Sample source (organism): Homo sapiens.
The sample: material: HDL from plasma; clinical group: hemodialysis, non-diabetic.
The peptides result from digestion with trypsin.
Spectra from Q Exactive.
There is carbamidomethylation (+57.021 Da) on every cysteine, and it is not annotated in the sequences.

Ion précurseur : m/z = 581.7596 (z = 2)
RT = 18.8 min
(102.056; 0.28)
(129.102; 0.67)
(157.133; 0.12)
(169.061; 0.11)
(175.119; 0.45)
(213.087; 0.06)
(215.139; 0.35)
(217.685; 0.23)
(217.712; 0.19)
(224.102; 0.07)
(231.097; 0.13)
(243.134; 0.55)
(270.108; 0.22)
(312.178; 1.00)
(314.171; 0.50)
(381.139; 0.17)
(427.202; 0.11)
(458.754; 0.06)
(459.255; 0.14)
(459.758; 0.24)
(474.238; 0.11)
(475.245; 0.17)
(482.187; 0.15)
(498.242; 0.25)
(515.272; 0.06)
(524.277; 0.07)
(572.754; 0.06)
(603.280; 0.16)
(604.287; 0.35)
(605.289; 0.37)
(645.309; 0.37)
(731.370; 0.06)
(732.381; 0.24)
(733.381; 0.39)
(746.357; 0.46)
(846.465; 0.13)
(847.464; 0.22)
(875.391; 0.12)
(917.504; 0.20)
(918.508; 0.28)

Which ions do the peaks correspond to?
y(1)+ = 175.119, y(2)+ = 312.178, y(3)+ = 427.202, y(4)+ = 498.242, y(5)+ = 645.309, y(6)+ = 746.357, y(7)+ = 875.391, b(2)-H2O+ = 169.061, b(3)-H2O+ = 270.108, a(1)+ = 102.056, p-H2O++ = 572.754

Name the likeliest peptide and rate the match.
1) EGTETFADHR: 99%

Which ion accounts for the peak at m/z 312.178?
m/z 312.178 corresponds to y(2)+, i.e. the last 2 residues (HR), charge 1+.

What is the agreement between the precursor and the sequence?
The mass error is -0.4 ppm, as the calculated m/z is 581.7598.

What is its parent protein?
Talin-1 (TLN1, Q9Y490), residues 2007 to 2016.

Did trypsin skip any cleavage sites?
None.